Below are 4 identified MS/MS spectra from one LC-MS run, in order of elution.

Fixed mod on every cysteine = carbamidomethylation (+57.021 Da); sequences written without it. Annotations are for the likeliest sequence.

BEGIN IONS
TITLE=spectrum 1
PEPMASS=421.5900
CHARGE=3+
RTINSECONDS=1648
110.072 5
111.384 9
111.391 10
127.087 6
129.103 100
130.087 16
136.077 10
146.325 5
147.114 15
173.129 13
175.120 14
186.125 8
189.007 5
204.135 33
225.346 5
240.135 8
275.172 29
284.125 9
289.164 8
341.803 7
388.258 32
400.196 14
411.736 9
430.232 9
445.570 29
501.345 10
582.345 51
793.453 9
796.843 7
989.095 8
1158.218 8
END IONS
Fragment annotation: 129.103 (a2), 130.087 (y1-NH3), 136.077 (immonium Y), 147.114 (y1), 186.125 (a3), 204.135 (y2), 275.172 (y3), 388.258 (y4), 501.345 (y5), 582.345 (y11^2), 793.453 (y7)
Proposed sequence: VGGKKEYLIAGK (very strong, 99%)
PTMs: none
Precursor mass error: +6.9 ppm
Matched intensity: 62%

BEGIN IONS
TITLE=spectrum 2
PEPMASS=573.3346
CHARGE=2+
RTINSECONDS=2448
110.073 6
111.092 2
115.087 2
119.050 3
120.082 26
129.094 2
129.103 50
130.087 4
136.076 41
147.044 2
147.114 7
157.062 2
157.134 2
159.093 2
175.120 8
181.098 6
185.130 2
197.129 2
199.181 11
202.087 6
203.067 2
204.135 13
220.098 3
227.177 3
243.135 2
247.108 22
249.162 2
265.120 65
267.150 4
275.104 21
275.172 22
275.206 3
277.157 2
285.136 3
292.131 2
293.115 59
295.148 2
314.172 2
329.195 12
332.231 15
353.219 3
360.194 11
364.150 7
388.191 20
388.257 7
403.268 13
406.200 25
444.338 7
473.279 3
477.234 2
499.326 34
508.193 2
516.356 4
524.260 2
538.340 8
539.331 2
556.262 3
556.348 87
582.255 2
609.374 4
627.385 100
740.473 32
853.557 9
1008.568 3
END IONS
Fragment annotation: 129.103 (y1-H2O), 130.087 (y1-NH3), 136.076 (immonium Y), 147.114 (y1), 157.134 (internal-IA-CO), 185.130 (internal-IA), 199.181 (internal-LI-CO), 227.177 (internal-LI), 249.162 (internal-YL-CO), 265.120 (a2), 275.104 (b2-H2O), 275.172 (y2), 277.157 (internal-YL), 293.115 (b2), 353.219 (internal-IAAP), 388.191 (b3-H2O), 388.257 (y3), 406.200 (b3), 556.348 (y5), 627.385 (y6), 740.473 (y7), 853.557 (y8)
Proposed sequence: Q(deam)YLIAAPLQK (very strong, 99%)
PTMs: deamidation on Q1
Precursor mass error: +4.7 ppm
Matched intensity: 69%

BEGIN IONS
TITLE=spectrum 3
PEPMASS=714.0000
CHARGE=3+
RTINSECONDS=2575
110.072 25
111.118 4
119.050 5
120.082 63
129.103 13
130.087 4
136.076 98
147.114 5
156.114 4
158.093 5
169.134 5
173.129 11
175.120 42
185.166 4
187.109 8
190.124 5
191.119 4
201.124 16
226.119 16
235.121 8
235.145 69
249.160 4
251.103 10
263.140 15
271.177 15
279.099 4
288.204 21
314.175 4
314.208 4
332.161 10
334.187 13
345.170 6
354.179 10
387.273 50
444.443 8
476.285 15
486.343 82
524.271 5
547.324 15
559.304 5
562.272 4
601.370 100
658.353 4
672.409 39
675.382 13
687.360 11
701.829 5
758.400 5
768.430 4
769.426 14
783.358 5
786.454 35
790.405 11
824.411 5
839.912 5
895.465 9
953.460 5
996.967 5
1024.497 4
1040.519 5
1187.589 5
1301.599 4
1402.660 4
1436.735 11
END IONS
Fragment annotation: 110.072 (immonium H), 120.082 (immonium F), 158.093 (y1-NH3), 175.120 (y1), 226.119 (internal-PQ), 235.121 (internal-HP), 271.177 (y2-NH3), 288.204 (y2), 314.175 (internal-DVV), 334.187 (internal-PVH), 354.179 (internal-PQQ), 387.273 (y3), 486.343 (y4), 559.304 (internal-PVHPQ), 601.370 (y5), 672.409 (y6), 687.360 (internal-PVHPQQ), 769.426 (y7-NH3), 786.454 (y7)
Proposed sequence: (ac)-CSPVHPQQAFCNADVVIR (strong, 90%)
PTMs: acetylation on the N-terminus
Precursor mass error: -9.7 ppm
Matched intensity: 55%

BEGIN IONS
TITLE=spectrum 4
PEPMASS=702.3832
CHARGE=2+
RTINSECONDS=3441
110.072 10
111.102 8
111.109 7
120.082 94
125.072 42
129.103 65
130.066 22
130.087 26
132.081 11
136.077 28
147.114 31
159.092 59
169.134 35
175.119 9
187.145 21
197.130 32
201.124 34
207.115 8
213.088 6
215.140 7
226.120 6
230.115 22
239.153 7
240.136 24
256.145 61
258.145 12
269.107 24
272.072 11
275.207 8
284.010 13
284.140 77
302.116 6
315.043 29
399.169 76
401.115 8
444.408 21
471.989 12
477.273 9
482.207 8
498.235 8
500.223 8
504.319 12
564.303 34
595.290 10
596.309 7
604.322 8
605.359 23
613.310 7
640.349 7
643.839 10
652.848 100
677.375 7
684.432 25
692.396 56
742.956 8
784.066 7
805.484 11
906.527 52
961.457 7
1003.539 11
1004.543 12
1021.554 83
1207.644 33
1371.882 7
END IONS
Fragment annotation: 129.103 (y1-H2O), 130.087 (y1-NH3), 147.114 (y1), 159.092 (immonium W), 169.134 (a2), 197.130 (b2), 275.207 (y2), 399.169 (internal-PWD), 498.235 (b4), 504.319 (y4), 604.322 (y10^2), 605.359 (y5), 643.839 (y11-H2O^2), 652.848 (y11^2), 692.396 (y6), 805.484 (y7), 906.527 (y8), 1003.539 (y9-H2O), 1004.543 (y9-NH3), 1021.554 (y9), 1207.644 (y10)
Proposed sequence: VPWDTLSTTQKK (very strong, 99%)
PTMs: none
Precursor mass error: +4.4 ppm
Matched intensity: 49%

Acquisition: Source organism: Homo sapiens. Spectra were acquired by HCD fragmentation.